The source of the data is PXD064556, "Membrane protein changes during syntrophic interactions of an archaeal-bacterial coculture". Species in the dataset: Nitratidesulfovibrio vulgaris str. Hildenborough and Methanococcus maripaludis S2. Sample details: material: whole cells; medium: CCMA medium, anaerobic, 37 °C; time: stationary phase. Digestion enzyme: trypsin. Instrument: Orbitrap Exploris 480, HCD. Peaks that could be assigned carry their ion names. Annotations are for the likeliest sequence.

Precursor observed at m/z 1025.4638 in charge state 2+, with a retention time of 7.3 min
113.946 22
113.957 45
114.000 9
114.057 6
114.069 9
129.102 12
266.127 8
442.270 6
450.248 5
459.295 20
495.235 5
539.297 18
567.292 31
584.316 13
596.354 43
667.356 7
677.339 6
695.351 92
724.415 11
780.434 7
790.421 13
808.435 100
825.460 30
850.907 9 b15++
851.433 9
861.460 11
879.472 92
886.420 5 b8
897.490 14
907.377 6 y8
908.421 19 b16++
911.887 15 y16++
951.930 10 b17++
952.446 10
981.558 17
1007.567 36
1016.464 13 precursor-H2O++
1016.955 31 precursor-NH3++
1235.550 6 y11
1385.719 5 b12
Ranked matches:
1. VKAEEEEAEKNKGEEDSE (prob. 90%)
Mods: none | Molecular formula: C82H132N22O39 | Precursor error: +5.3 ppm | Explained intensity: 15% | Backbone bonds with an ion: 8 of 17 | Source protein: Proteasome subunit alpha (psmA, Q6M0L9) | Taxon: Methanococcus maripaludis | Observed mass: 2048.913 Da | Stretches of unproven order: V1-K2, A3-E7, E9-K10, N11-K12, G13-E15